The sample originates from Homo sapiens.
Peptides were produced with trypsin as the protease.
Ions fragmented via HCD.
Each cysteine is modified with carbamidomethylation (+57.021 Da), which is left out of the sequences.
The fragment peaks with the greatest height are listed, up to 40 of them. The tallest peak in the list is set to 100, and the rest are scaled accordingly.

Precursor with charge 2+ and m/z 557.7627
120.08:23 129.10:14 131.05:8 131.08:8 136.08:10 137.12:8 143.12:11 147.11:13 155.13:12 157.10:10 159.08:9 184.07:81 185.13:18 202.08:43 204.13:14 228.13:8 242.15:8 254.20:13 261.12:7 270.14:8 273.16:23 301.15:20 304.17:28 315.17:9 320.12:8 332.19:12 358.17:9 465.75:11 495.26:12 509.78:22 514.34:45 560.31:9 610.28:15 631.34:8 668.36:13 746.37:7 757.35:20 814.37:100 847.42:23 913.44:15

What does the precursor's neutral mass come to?
Result 1113.511 Da; calc: (m/z − 1.00728) × 2.

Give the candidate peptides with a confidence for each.
(carb)-SAVGFDYQGK
Reliability: confident, 99%

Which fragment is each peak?
- y1, 147.11
- y2, 204.13
- y3, 332.19
- y4, 495.26
- y5, 610.28
- y6, 757.35
- y7, 814.37
- y8, 913.44
- b1, 131.05
- b2, 202.08
- b3, 301.15
- b4, 358.17
- y1-H2O, 129.10
- y3-NH3, 315.17
- b2-H2O, 184.07
- a3, 273.16
- internal-VG, 157.10
- internal-AVG, 228.13
- internal-VGF, 304.17
- internal-GFD, 320.12
- F immonium, 120.08
- Y immonium, 136.08